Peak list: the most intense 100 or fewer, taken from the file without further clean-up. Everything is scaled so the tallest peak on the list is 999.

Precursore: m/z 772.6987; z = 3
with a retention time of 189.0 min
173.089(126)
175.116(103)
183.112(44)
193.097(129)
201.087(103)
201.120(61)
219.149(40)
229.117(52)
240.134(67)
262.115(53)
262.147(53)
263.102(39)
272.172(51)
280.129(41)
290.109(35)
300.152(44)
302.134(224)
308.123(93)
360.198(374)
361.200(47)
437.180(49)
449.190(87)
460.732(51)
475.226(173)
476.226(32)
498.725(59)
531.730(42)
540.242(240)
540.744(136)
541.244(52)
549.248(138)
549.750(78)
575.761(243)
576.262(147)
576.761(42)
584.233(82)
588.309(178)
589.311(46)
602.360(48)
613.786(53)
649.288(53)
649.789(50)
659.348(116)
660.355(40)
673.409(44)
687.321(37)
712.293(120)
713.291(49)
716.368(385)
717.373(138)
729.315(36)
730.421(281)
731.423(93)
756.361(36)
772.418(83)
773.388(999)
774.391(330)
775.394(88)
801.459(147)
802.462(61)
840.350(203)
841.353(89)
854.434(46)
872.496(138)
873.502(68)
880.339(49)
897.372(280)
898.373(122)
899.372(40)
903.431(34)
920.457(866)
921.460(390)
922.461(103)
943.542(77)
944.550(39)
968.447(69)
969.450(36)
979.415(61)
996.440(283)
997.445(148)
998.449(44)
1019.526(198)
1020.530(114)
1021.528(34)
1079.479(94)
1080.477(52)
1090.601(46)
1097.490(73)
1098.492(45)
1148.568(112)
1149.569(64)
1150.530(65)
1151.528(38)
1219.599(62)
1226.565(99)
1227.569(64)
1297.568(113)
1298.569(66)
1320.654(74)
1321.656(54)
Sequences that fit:
1) (cam)-YSFEQQGVTAEVFGGALDGQR: 0.55
2) another sequence or form: 0.45
Observed mass: 2315.074 Da
Peak annotations: 175.116 y1 | 360.198 y3 | 475.226 y4 | 588.309 y5 | 659.348 y6 | 716.368 y7 | 920.457 y9 | 460.732 y9²⁺ | 1019.526 y10 | 1148.568 y11 | 1219.599 y12 | 1320.654 y13 | 308.123 b2 | 584.233 b4 | 712.293 b5 | 840.350 b6 | 897.372 b7 | 996.440 b8 | 1097.490 b9 | 1297.568 b11 | 756.361 y8-NH3 | 903.431 y9-NH3 | 290.109 b2-H2O | 437.180 b3-H2O | 880.339 b7-NH3 | 979.415 b8-NH3 | 1079.479 b9-H2O | 193.097 a1 | 280.129 a2 | 968.447 a8 | 201.087 int. AE | 229.117 int. EV | 302.134 int. TAE | 361.200 y3 iso1 | 476.226 y4 iso1 | 589.311 y5 iso1 | 660.355 y6 iso1 | 713.291 b5 iso1 | 717.373 y7 iso1 | 841.353 b6 iso1 | 898.373 b7 iso1 | 899.372 b7 iso2 | 921.460 y9 iso1 | 922.461 y9 iso2 | 969.450 a8 iso1 | 997.445 b8 iso1 | 998.449 b8 iso2 | 1020.530 y10 iso1 | 1021.528 y10 iso2 | 1080.477 b9-H2O iso1 | 1098.492 b9 iso1 | 1149.569 y11 iso1 | 1298.569 b11 iso1 | 1321.656 y13 iso1

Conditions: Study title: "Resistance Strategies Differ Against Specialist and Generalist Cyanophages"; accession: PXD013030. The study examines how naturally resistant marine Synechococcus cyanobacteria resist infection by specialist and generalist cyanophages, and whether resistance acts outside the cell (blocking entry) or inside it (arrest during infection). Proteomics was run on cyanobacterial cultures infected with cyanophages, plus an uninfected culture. Sample conditions: organism: Synechococcus; treatment: cyanophage infection. Protease: trypsin. Peptides were fragmented with HCD and the spectra were recorded on Q Exactive.